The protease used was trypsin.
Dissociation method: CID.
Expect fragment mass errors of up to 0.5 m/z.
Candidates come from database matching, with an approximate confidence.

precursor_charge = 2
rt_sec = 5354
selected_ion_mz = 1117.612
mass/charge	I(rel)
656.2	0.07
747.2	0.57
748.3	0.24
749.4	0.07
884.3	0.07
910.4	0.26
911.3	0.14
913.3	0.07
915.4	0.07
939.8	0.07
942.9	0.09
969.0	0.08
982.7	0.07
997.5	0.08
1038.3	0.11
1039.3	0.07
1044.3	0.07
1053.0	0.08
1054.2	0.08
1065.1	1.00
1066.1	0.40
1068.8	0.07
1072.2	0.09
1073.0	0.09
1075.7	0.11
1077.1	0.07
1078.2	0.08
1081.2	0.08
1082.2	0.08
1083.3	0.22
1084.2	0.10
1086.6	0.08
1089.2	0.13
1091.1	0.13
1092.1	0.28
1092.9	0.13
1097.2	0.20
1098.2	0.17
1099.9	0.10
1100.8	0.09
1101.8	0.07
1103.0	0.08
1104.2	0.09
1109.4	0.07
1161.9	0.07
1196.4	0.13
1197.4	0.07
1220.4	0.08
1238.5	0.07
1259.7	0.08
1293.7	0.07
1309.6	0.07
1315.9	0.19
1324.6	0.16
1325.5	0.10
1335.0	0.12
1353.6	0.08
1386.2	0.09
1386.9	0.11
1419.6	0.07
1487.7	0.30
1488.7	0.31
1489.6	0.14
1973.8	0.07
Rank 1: (cam)-TLLTGLLDLQAQYPQFISR (0.40)
Labelled peaks: 656.2 b6; 747.2 y6; 748.3 y6 isotope; 884.3 b8; 910.4 y7; 911.3 y7 isotope; 997.5 b9; 1038.3 y8; 1039.3 y8 isotope; 1109.4 y9; 1196.4 b11; 1197.4 b11 isotope; 1324.6 b12; 1325.5 b12 isotope; 1487.7 b13; 1488.7 b13 isotope